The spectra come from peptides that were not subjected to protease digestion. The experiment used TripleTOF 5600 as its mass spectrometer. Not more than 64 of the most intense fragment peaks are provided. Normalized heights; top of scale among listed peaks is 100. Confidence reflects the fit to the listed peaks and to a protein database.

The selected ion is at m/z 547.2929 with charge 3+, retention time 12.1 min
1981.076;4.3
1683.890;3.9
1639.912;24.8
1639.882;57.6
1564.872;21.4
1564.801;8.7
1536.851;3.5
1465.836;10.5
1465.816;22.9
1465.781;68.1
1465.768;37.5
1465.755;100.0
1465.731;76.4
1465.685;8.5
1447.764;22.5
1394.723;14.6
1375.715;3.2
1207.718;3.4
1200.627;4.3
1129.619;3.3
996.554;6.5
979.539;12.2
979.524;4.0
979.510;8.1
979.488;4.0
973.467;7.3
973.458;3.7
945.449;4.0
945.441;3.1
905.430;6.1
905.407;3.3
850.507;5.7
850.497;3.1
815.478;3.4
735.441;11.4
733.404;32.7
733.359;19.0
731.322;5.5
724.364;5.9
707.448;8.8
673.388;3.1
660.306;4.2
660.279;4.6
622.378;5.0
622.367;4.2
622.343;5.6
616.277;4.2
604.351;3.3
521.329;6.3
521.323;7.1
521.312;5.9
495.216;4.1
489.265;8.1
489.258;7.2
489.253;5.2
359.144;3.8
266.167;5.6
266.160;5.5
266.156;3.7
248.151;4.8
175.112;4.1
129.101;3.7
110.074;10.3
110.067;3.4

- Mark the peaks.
  175.112 y2, 905.430 y9, 266.160 b2, 521.323 b5, 622.367 b6, 735.441 b7, 850.497 b8, 979.524 b9, 1394.723 b13, 1465.768 b14, 733.404 b14²⁺, 1564.801 b15, 248.151 b2-H2O, 604.351 b6-H2O, 1447.764 b14-H2O, 724.364 b14-H2O²⁺, 707.448 a7, 1536.851 a15, 1639.882 precursor, 110.074 immonium H

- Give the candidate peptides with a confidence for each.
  {"HKAALTIDEKGTEAVG": "99%"}

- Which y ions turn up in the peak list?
  y2 and y9.